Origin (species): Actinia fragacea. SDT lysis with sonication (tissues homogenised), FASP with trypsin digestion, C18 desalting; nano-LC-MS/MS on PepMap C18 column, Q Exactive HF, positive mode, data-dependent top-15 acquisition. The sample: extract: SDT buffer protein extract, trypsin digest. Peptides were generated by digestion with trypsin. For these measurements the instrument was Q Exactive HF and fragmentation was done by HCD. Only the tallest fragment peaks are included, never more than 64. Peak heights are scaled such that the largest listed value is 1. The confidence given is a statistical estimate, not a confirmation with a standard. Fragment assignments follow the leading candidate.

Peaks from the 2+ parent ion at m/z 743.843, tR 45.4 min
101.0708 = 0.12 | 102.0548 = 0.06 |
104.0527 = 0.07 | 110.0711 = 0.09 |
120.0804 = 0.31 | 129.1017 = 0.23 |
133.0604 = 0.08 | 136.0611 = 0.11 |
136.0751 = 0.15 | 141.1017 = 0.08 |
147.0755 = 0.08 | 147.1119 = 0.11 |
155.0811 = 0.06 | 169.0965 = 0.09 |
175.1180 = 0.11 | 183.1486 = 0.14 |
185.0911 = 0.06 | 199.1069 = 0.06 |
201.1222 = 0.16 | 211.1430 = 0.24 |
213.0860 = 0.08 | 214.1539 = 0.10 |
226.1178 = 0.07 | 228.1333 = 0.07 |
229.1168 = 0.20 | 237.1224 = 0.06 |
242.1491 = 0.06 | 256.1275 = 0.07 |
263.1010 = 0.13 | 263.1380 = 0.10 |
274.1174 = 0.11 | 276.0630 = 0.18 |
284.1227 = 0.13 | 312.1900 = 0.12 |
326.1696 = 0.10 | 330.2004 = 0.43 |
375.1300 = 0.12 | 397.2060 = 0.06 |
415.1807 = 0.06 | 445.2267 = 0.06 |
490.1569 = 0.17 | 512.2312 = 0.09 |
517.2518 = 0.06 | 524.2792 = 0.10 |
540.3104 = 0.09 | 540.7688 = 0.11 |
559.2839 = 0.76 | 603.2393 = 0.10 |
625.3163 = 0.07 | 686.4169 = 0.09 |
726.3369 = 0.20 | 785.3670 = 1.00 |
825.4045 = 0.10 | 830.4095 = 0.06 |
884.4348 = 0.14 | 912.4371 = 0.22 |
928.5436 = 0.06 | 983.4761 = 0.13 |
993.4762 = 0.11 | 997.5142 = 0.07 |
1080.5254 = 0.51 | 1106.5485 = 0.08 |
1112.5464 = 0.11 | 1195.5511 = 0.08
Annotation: y1 (175.1180) | y5 (517.2518) | y8 (785.3670) | y9 (884.4348) | y10 (997.5142) | y11 (1112.5464) | b2 (276.0630) | b3 (375.1300) | b4 (490.1569) | b5 (603.2393) | immonium M (104.0527)
Proposed sequence: DC[Carbamidomethyl]VDLVPGNPGMGR, probability 99%
Molecular formula: C60H99N19O21S2
Theoretical neutral mass: 1485.6704 Da
Intensity explained: 23%
Bond coverage: 7 of 13
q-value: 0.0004
Cleavage: one end was not made by the enzyme